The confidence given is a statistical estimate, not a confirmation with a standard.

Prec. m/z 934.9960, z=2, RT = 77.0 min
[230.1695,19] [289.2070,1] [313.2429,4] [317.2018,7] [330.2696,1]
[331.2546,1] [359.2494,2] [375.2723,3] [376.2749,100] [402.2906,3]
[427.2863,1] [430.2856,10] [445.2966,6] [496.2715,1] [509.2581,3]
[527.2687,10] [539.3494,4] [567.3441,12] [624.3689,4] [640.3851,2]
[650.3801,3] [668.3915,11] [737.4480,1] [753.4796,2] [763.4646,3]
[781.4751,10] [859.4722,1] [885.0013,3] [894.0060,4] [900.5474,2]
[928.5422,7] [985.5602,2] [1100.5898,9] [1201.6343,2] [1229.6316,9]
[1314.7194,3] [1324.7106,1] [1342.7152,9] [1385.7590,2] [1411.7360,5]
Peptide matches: {"[+229.1629]-SLHTLFGDELC[+47.9847]K[+229.1629]": "fairly confident, 90%"}
Formula: C76[13C]8H135N17[15N]2O26S; Monoisotopic mass: 1867.9755 Da; Explained intensity: 85%; Cleavages seen: 11 of 11; Protein: Albumin (ALB, P02769); Position in protein: 89-100; Organism: Bos taurus; Neutral mass: 1867.977 Da; Order not fixed by the main ion series: none
Annotation: 230.1695 -> whole tag; 289.2070 -> a1; 317.2018 -> b1; 359.2494 -> y1-NH3; 376.2749 -> y1; 402.2906 -> a2; 430.2856 -> b2; 509.2581 -> y2-H2O; 527.2687 -> y2; 539.3494 -> a3; 567.3441 -> b3; 650.3801 -> b4-H2O; 668.3915 -> b4; 753.4796 -> a5; 763.4646 -> b5-H2O; 781.4751 -> b5; 900.5474 -> a6; 928.5422 -> b6; 985.5602 -> b7; 1100.5898 -> b8; 1201.6343 -> a9; 1229.6316 -> b9; 1314.7194 -> a10; 1324.7106 -> b10-H2O; 1342.7152 -> b10

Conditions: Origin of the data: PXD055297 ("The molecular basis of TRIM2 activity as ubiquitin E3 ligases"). Species listed for the study: Homo sapiens and Mus musculus. Conditions of this sample: method: TMT isobaric labelling, high pH reversed-phase fractionation, nanoLC-MS/MS DDA; fraction: fraction 3. Digest: trypsin. Precursors were fragmented using HCD.